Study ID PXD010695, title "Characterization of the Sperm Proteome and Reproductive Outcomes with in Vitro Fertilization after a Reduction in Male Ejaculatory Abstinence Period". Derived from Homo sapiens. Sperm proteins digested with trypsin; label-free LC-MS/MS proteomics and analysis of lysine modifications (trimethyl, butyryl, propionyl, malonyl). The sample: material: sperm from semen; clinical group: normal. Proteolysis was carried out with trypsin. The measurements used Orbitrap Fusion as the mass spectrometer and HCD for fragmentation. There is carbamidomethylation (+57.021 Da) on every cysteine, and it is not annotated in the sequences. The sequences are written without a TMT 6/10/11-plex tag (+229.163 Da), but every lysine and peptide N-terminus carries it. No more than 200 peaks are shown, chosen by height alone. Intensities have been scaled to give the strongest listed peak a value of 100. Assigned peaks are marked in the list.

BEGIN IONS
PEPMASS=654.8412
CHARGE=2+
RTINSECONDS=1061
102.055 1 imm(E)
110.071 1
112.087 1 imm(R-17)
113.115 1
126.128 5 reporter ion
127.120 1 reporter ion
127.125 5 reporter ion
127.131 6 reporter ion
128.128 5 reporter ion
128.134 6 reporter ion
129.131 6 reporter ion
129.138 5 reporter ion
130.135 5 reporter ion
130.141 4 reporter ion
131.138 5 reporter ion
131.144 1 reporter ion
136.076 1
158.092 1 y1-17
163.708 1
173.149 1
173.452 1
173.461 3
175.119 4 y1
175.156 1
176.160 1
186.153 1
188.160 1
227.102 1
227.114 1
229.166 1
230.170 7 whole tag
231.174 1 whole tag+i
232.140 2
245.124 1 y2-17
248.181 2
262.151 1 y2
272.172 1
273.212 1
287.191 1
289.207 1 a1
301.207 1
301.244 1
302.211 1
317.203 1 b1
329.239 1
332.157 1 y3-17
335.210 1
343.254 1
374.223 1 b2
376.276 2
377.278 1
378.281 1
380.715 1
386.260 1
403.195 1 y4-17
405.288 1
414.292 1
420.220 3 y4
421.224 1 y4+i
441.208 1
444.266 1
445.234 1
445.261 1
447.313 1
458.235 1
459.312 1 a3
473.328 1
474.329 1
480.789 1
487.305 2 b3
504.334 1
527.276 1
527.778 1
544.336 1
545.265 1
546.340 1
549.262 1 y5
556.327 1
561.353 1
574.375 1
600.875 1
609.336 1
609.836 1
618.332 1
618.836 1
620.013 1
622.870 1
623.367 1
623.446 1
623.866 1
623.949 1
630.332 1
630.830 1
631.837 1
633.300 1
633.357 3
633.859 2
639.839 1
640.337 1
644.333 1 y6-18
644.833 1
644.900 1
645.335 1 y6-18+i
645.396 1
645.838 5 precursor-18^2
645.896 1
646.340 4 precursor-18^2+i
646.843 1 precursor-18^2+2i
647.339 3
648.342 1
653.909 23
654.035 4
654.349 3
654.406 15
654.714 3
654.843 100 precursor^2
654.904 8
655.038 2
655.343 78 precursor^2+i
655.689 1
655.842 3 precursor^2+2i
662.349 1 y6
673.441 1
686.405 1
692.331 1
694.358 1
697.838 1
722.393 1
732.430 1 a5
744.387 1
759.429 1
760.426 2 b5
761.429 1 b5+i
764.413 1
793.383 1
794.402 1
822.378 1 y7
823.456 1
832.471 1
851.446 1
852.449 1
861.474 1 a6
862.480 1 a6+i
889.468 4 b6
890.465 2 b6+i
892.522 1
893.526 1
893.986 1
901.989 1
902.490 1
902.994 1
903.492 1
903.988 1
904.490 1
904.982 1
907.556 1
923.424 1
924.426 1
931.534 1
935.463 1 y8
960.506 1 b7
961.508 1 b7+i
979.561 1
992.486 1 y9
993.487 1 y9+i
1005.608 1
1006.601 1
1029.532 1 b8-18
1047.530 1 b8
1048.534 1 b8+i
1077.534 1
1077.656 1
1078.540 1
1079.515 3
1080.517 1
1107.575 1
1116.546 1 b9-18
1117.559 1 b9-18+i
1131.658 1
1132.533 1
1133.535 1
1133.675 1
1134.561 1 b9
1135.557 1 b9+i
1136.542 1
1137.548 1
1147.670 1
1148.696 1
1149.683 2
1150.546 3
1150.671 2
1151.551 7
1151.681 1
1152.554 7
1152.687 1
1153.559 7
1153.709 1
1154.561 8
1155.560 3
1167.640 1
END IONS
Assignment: SGLCIEASSR (confidence 99%)
Formula: C50[13C]4H94N15[15N]O19S
Error: -2.1 ppm
Backbone bonds with an ion: 9 of 9
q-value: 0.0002
Species: Homo sapiens